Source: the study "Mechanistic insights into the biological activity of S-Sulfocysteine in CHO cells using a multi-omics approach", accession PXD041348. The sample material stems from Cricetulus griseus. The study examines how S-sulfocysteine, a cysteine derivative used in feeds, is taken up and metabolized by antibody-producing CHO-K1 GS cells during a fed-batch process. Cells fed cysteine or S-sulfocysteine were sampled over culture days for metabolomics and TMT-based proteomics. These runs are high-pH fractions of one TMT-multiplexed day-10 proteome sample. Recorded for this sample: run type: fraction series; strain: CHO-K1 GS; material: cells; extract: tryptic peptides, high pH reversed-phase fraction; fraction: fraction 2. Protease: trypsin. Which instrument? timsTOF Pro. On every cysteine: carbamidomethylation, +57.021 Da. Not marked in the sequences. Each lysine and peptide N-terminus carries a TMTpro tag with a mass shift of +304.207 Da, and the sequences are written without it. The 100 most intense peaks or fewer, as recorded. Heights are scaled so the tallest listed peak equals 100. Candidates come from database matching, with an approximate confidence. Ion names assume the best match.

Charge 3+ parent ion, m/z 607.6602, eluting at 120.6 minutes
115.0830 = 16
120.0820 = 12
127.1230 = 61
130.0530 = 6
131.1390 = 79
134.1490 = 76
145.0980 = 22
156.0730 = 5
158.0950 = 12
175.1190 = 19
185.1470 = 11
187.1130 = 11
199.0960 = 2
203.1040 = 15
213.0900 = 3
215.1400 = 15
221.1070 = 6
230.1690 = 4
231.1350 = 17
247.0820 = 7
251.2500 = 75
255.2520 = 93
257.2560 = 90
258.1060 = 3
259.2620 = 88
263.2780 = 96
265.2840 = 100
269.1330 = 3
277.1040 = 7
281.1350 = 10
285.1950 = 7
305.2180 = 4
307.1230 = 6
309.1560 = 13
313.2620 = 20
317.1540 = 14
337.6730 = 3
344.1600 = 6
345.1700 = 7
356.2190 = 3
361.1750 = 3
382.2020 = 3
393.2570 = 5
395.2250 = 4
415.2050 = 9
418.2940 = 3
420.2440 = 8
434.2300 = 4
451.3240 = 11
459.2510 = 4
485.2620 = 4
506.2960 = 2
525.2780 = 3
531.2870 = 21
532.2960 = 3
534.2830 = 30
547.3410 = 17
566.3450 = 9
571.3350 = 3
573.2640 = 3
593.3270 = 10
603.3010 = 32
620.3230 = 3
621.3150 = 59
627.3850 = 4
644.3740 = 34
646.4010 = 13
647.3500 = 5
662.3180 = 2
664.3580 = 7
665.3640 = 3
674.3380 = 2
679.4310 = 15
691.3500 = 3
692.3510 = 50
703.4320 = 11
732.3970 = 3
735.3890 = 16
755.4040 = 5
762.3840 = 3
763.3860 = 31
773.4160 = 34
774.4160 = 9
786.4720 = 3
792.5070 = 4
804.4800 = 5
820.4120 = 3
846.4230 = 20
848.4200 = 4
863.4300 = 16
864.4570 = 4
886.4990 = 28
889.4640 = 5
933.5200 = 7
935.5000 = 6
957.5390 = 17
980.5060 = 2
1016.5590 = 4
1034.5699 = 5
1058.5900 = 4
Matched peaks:
175.1190,y1 +R
531.2870,y5
644.3740,y6 +L
773.4160,y7 +E
886.4990,y8 +L
957.5390,y9 +A
1058.5900,y10 +T
420.2440,b1 +D
534.2830,b2 +N
621.3150,b3 +S
692.3510,b4 +A
763.3860,b5 +A
158.0950,y1-NH3
344.1600,y3-NH3
755.4040,y7-H2O
603.3010,b3-H2O
674.3380,b4-H2O
846.4230,b6-H2O
506.2960,a2
593.3270,a3
664.3580,a4
258.1060,int. AGE
356.2190,int. LEL
127.1230,reporter
131.1390,reporter
134.1490,reporter
665.3640,a4 isotope
774.4160,y7 isotope
Peptide call: DNSAATALELVAGER 99%
Mods: only the fixed ones | Chemical formula: C70[13C]7H130N20[15N]2O28 | Calculated monoisotopic mass: 1819.9600 Da | Precursor error: -0.7 ppm | Matched intensity: 39% | Protein match: Structural maintenance of chromosomes protein (Smc2, A0A9J7JAN7) | Precursor neutral mass: 1819.959 Da | Order not fixed by the main ion series: V11-E14